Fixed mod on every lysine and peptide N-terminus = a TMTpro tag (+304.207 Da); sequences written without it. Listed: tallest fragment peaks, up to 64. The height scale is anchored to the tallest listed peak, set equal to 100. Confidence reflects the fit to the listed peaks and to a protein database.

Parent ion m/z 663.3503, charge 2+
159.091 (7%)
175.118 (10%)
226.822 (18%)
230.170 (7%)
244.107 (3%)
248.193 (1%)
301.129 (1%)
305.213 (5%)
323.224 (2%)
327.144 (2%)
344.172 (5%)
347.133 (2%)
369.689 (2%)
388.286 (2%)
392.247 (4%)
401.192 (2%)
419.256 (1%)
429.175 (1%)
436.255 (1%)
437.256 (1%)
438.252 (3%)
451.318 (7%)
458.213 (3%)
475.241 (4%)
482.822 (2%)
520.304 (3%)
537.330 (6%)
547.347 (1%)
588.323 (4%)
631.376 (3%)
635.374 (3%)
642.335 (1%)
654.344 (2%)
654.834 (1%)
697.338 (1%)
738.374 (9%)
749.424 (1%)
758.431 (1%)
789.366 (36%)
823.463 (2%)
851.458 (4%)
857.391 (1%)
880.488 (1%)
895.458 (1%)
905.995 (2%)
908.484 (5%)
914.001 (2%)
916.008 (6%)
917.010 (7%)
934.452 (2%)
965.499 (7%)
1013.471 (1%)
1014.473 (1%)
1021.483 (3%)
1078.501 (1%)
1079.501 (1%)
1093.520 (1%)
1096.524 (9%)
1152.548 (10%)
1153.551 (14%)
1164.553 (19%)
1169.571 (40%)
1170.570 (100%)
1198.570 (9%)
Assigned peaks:
159.091 → imm W
175.118 → y1
301.129 → internal GGW
305.213 → tag ion
344.172 → y2-NH3
392.247 → b1
401.192 → y3-NH3
458.213 → y4-NH3
475.241 → y4
520.304 → b2
588.323 → y5
654.344 → p-H2O++
654.834 → p-NH3++
738.374 → b3
789.366 → y6-NH3
823.463 → a4
851.458 → b4
880.488 → a5
908.484 → b5
934.452 → y7
965.499 → b6
Sequences that fit:
1. SQW[Dioxidation]LGGWR 90%
Mass error: +0.9 ppm
Explained intensity: 28%
Backbone bonds with an ion: 7 of 7
Precursor neutral mass: 1324.686 Da

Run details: Digest: trypsin. The instrument was Orbitrap Fusion Lumos.